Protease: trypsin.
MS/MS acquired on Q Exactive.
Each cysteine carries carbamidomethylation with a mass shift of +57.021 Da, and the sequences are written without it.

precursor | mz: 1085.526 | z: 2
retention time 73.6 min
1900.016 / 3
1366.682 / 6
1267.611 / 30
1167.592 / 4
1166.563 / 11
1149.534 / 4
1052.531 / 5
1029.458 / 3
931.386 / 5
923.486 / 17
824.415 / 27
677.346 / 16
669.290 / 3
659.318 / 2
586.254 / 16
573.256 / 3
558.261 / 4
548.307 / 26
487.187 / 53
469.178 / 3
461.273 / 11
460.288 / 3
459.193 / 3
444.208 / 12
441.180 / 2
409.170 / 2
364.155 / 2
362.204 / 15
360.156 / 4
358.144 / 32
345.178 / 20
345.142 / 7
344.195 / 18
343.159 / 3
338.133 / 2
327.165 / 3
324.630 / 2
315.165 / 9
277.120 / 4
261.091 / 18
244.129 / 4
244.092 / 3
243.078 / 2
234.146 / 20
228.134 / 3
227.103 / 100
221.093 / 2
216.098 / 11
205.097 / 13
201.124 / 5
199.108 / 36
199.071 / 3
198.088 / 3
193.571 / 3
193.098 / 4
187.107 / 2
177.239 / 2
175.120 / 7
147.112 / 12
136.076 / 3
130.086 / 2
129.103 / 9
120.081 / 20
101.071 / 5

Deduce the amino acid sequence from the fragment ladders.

The precursor appears at m/z 1085.526 with charge 2+; its neutral mass is 2169.037 Da.

Here is the y series, read from the C-terminus and starting from water plus a proton (19.018):
y1 147.112: +128.094 = K
y2 234.146: +87.034 = S
y3 362.204: +128.058 = Q
y4 461.273: +99.069 = V
y5 548.307: +87.034 = S
y6 677.346: +129.039 = E
y7 824.415: +147.069 = F
y8 923.486: +99.071 = V
y9 1052.531: +129.045 = E
y10 1166.563: +114.032 = N
y11 1267.611: +101.048 = T
y12 1366.682: +99.071 = V
Gap from the last y ion to MH+: 803.36 = unidentified residues

From these steps alone: [803.36 Da]VTNEVFESVQSK.

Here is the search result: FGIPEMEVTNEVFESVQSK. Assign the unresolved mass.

- FGIPEME: calculated 803.352, observed 803.36
Peptide mass: 2169.030 Da (calculated).

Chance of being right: 99%
Fragment assignments: {"147.112": "y(1)", "234.146": "y(2)", "362.204": "y(3)", "461.273": "y(4)", "548.307": "y(5)", "677.346": "y(6)", "824.415": "y(7)", "923.486": "y(8)", "1052.531": "y(9)", "1166.563": "y(10)", "1267.611": "y(11)", "1366.682": "y(12)", "205.097": "b(2)", "129.103": "y(1)-H2O", "130.086": "y(1)-NH3", "344.195": "y(3)-H2O", "345.178": "y(3)-NH3", "1149.534": "y(10)-NH3", "315.165": "internal VTN", "343.159": "internal NEV", "345.142": "internal TNE", "358.144": "internal PEM", "360.156": "internal MEV", "444.208": "internal EVTN", "487.187": "internal PEME", "586.254": "internal PEMEV", "101.071": "imm Q", "120.081": "imm F"}